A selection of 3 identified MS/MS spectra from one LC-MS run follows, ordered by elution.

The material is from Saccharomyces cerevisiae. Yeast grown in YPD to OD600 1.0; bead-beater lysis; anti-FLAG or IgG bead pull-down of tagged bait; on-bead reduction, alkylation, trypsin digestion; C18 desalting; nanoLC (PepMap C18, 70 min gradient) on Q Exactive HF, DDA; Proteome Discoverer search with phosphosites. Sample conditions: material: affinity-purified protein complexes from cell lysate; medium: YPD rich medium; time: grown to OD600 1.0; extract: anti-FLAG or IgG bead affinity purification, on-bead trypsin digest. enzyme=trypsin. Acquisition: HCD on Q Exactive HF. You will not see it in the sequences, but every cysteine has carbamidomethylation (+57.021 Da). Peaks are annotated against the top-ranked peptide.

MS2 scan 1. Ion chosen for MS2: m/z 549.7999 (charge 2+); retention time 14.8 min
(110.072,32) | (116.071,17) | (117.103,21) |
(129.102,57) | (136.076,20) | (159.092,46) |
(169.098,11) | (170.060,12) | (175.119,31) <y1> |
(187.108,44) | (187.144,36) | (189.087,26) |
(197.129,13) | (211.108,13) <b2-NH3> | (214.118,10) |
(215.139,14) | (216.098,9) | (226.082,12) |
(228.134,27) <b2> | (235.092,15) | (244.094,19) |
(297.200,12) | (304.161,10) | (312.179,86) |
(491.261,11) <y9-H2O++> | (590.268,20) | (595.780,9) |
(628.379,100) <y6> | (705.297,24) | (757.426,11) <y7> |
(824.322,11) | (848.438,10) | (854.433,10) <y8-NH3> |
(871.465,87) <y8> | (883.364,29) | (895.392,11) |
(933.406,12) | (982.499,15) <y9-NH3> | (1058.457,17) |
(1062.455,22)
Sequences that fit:
#1 VQNEPGVLSR 90%
Mass error: +2.1 ppm | Explained intensity: 31% | Measured neutral mass: 1097.585 Da | Specificity: one end was not made by the enzyme

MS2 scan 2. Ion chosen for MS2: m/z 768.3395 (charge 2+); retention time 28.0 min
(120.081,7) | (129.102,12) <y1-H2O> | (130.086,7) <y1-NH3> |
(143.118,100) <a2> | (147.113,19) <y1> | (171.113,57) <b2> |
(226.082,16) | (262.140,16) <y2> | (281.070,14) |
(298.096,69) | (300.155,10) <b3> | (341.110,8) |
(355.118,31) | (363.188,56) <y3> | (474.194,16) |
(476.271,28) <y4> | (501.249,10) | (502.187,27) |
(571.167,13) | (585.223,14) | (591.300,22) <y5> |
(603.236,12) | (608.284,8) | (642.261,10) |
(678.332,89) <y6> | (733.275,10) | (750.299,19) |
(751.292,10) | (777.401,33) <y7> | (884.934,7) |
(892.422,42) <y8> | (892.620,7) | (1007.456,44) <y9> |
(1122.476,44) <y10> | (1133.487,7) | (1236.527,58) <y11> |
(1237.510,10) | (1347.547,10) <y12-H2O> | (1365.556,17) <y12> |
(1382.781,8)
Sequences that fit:
#1 GLENDDDVSDITDK 99%
Mass error: +0.6 ppm | Explained intensity: 66% | Measured neutral mass: 1534.664 Da | Specificity: one end was not made by the enzyme

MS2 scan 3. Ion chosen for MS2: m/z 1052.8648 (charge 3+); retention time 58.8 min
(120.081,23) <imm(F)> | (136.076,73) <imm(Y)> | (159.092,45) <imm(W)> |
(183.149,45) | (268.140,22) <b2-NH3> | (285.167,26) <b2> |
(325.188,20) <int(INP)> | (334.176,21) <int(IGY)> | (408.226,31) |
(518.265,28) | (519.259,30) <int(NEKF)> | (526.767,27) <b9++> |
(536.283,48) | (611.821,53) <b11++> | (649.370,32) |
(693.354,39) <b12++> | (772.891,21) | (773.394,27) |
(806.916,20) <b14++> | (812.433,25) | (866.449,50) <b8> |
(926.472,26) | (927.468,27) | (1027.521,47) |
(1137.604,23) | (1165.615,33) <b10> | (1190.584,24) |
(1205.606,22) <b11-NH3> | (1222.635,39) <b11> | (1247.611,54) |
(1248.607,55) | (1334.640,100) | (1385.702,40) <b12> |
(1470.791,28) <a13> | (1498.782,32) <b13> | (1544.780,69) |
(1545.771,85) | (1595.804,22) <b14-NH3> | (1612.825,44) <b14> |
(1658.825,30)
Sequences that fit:
#1 QRPGQGLEWIGYINPGNGYINYNEKFK selected as M+1 85%
Explained intensity: 47% | Measured neutral mass: 3155.573 Da (M+1 peak)